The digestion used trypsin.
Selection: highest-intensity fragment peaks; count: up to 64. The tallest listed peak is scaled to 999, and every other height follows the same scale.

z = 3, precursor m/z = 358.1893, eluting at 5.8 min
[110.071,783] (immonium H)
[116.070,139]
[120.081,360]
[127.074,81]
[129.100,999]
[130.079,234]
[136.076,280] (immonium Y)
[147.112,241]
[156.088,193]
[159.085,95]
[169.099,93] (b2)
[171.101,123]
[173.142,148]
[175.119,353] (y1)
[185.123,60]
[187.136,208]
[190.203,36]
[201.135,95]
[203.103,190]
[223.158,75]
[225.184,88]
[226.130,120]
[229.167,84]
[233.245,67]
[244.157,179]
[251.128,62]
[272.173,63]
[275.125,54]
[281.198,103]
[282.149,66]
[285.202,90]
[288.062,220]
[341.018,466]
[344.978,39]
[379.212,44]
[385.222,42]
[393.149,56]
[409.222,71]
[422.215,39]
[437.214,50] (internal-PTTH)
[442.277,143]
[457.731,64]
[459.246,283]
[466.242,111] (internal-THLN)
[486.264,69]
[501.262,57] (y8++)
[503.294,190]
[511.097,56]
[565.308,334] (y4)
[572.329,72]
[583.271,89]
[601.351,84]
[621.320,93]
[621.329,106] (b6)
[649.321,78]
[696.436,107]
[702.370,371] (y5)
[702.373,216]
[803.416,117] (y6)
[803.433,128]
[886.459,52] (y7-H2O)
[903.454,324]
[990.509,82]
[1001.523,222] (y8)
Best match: APTTHLNYR - secure, 99%
Mods: none; Elemental formula: C47H73N15O14; Calculated monoisotopic mass: 1071.5461 Da; Precursor error: -0.1 ppm; Explained intensity: 29%; Bonds covered: 7 of 8; Peptide ends: one end was not made by the enzyme